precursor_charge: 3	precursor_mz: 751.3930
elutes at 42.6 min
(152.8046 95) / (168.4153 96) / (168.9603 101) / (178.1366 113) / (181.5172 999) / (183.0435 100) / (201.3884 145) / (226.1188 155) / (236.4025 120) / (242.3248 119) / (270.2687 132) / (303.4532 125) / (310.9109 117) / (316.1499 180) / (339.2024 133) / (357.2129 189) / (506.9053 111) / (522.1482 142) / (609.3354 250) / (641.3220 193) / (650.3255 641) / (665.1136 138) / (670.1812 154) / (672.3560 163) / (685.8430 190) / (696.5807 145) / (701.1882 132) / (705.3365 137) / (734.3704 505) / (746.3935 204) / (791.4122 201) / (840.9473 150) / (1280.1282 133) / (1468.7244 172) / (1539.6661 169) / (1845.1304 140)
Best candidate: DKLSEVLPAPQDNVHYSALR
Match confidence: fairly high
Alternatives: none
Modified residues: none; Bond coverage: 7 of 19; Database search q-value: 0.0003; Protein: Cilia- and flagella-associated protein 46 (CFAP46, A8ICS9); Taxon: Chlamydomonas reinhardtii; Observed mass: 2251.157 Da
Peak labels:
(152.8046 95) [n/a] / (168.4153 96) [n/a] / (168.9603 101) [n/a] / (178.1366 113) [n/a] / (181.5172 999) [n/a] / (183.0435 100) [n/a] / (201.3884 145) [n/a] / (226.1188 155) [b2-H2O] / (236.4025 120) [n/a] / (242.3248 119) [n/a] / (270.2687 132) [n/a] / (303.4532 125) [n/a] / (310.9109 117) [n/a] / (316.1499 180) [int SEV] / (339.2024 133) [b3-H2O] / (357.2129 189) [b3] / (506.9053 111) [n/a] / (522.1482 142) [n/a] / (609.3354 250) [y5] / (641.3220 193) [y11-H2O++] / (650.3255 641) [y11++] / (665.1136 138) [n/a] / (670.1812 154) [n/a] / (672.3560 163) [b6] / (685.8430 190) [y12++] / (696.5807 145) [n/a] / (701.1882 132) [n/a] / (705.3365 137) [n/a] / (734.3704 505) [y13++] / (746.3935 204) [y6] / (791.4122 201) [n/a] / (840.9473 150) [n/a] / (1280.1282 133) [n/a] / (1468.7244 172) [n/a] / (1539.6661 169) [n/a] / (1845.1304 140) [n/a]

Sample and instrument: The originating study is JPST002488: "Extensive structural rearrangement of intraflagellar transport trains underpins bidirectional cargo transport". The biological material was derived from Chlamydomonas reinhardtii. Sample details: strain: CC-4422 (dhc1b-3, mt+); genotype: dhc1b-3 temperature-sensitive dynein-2 heavy chain mutant; material: cilia; treatment: 34 °C for 10 hours, in situ DSSO cross-linking; medium: Tris-acetate-phosphate (TAP); extract: DSSO cross-linked peptides, size exclusion chromatography fraction; fraction: SEC C4. Protein digestion was performed with trypsin. MS/MS acquired on Orbitrap Eclipse.